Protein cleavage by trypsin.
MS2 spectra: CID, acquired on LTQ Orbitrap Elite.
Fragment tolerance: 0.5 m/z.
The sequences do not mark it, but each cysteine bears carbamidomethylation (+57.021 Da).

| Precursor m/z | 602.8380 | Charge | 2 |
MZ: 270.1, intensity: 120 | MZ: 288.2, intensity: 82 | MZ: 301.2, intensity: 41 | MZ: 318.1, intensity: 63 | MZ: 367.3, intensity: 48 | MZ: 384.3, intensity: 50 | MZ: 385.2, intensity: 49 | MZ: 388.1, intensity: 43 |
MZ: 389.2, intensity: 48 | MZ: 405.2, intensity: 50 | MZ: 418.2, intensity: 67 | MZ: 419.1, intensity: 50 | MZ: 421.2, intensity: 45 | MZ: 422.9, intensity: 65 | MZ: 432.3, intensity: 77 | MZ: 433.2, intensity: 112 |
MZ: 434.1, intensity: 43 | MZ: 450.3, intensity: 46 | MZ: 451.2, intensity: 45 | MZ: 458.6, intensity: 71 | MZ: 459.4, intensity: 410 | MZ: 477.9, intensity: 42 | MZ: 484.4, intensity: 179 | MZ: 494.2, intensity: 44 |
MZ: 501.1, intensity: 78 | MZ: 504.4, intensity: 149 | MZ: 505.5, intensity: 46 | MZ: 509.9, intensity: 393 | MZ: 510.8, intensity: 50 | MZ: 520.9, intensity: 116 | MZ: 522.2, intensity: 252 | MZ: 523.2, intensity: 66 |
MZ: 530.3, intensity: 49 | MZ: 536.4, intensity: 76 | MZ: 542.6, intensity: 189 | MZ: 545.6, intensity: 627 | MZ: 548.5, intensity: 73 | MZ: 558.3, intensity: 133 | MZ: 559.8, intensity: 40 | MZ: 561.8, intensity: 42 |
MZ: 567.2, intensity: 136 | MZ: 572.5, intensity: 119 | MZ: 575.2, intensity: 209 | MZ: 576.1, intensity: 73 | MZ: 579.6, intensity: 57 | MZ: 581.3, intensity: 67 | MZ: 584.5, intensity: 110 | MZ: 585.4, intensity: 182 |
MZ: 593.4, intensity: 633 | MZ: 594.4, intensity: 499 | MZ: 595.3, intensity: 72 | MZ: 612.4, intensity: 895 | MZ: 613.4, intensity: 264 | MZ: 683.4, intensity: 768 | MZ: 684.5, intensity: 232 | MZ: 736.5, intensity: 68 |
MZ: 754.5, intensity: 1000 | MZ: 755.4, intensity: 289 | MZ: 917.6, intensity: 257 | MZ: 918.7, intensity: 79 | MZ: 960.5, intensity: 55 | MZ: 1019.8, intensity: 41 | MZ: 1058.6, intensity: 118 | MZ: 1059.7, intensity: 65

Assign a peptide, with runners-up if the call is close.
DATYAAPLRVK
Estimated probability: 99%
Competing matches: -

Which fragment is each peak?
270.1: b3-H2O | 288.2: b3 | 384.3: y3-H2O | 433.2: b4-H2O | 434.1: b4-H2O M+1 | 451.2: b4 | 459.4: y8²⁺ | 494.2: a5 | 509.9: y9²⁺ | 522.2: b5 | 523.2: b5 M+1 | 545.6: y10²⁺ | 575.2: b6-H2O | 576.1: b6-H2O M+1 | 612.4: y5 | 613.4: y5 M+1 | 683.4: y6 | 684.5: y6 M+1 | 736.5: y7-H2O | 754.5: y7 | 755.4: y7 M+1 | 917.6: y8 | 918.7: y8 M+1 | 1058.6: b10 | 1059.7: b10 M+1